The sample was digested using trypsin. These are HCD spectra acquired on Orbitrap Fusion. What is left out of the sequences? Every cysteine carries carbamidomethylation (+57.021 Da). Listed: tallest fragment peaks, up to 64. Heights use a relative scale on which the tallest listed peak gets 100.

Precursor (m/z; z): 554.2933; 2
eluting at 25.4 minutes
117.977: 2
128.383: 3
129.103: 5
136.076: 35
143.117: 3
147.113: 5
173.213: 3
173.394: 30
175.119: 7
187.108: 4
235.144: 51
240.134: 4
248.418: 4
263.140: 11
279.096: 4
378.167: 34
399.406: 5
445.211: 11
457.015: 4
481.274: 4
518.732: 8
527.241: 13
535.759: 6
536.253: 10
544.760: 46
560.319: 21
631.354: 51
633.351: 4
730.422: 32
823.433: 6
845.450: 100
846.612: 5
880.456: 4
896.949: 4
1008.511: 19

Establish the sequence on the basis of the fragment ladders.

The neutral mass of the precursor (m/z 554.2933, 2+) is 1106.572 Da.

y ions in order from the C-terminus, measured from water plus a proton (19.018):
y1 175.119: +156.101 = R
y? 560.319: +385.200 = an open gap
y? 631.354: +71.035 = A
y? 730.422: +99.068 = V
y? 845.450: +115.028 = D
y? 1008.511: +163.061 = Y
Spacing between the final y ion and MH+: 99.07 = V

Beginning at a proton (1.007), read the b ions from the N-terminus:
b2 263.140: +262.133 = a gap consistent with V + Y
b3 378.167: +115.027 = D

Sequence with mass gaps: VYDVA[385.200 Da]R.

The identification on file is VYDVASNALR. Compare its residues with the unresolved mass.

SNAL accounts for the 385.200 gap (calc. 385.196).
The whole peptide comes to 1106.572 Da, against 1106.572 measured.

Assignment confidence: 0.99
Peak assignments: {"y1": 175.12, "y5": 560.32, "y6": 631.35, "y7": 730.42, "y8": 845.45, "y9": 1008.51, "b2": 263.14, "b3": 378.17, "a2": 235.14, "int(YD)": 279.10, "immonium Y": 136.08}